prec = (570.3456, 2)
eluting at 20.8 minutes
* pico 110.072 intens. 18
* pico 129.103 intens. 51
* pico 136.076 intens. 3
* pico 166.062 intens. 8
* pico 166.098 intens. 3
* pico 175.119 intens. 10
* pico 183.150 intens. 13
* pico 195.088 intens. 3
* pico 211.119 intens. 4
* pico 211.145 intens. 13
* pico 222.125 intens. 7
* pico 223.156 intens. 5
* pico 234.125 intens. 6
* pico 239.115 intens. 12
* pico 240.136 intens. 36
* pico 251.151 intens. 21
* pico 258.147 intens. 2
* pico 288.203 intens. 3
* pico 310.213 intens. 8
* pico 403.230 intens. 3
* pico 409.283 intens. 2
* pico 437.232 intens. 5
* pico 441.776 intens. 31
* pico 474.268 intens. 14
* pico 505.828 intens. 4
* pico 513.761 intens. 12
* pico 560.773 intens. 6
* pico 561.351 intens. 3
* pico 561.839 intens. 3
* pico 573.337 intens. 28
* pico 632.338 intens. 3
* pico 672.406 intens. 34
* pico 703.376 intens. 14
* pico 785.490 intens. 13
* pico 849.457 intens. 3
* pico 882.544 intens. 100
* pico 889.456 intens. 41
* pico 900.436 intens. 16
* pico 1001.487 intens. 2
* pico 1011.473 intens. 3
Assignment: EKPLVVALDR (confidence 99%)
Precursor error: +4.9 ppm | Explained intensity: 55% | Bond coverage: 8 of 9 | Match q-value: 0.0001 | Protein match: ATP-dependent Clp protease ATP-binding subunit ClpX (clpX, A0A1M6IYF7) | Neutral mass: 1138.677 Da | Order taken from the database: L8-D9
Peaks accounted for: y8 882.54 | b2-H2O 240.14 | y6 672.41 | y8^2+ 441.78 | y5 573.34 | y4 474.27 | y7 785.49 | internal-PL-CO 183.15 | internal-PL 211.15 | y1 175.12 | internal-PLV 310.21 | y9^2+ 505.83 | y3 403.23 | internal-PLVV 409.28 | b2 258.15

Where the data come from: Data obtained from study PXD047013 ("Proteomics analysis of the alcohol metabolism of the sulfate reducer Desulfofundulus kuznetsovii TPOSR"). Source species: Desulfofundulus sp. TPOSR. Sample conditions: strain: TPOSR (DSM 110707); genome: GCF_011393055.1; material: cells; treatment: lactate (20 mM) as electron donor; time: mid-exponential phase. Cleaved with trypsin. Setup: Orbitrap Exploris 480, HCD.